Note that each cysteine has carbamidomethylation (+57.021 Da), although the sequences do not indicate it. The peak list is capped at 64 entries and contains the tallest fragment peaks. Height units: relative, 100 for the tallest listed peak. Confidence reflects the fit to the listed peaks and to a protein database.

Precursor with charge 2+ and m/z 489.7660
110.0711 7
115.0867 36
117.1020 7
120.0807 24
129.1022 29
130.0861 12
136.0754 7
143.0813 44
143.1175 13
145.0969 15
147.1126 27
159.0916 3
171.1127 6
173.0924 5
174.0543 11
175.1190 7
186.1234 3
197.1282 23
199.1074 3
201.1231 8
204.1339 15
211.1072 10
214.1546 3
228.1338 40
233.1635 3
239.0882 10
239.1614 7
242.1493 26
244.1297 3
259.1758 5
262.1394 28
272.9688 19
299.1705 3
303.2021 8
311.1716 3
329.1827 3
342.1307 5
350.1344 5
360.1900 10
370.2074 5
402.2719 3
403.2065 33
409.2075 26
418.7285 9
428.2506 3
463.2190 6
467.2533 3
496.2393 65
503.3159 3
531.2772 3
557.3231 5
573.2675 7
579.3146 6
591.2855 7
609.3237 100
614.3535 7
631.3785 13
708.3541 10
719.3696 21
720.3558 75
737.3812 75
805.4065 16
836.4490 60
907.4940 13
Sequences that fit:
1) AAVQLSFDK	near certain
Modified residues: none; Calculated monoisotopic mass: 977.5182 Da; Mass error: -0.8 ppm; Protein: Gem-associated protein 8 (GEMIN8, Q9NWZ8); Protein positions: 217-225; Organism: Homo sapiens; Observed mass: 977.517 Da
Identified fragments: 609.32 -> y5, 737.38 -> y6, 720.36 -> y6-NH3, 496.24 -> y4, 836.45 -> y7, 143.08 -> b2, 228.13 -> internal VQ, 115.09 -> a2, 129.10 -> y1-H2O, 262.14 -> y2, 147.11 -> y1, 409.21 -> y3, 242.15 -> b3, 120.08 -> F immonium, 719.37 -> y6-H2O, 143.12 -> internal AV-CO, 907.49 -> y8, 130.09 -> y1-NH3, 360.19 -> y6-H2O++, 418.73 -> y7++, 201.12 -> internal LS, 171.11 -> internal AV, 463.22 -> internal LSFD, 350.13 -> internal SFD, 370.21 -> b4, 214.15 -> a3, 329.18 -> internal QLS, 299.17 -> internal AVQ, 311.17 -> internal QLS-H2O, 244.13 -> y2-H2O, 428.25 -> internal VQLS

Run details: The sample under study is from Homo sapiens. Acquired with HCD fragmentation.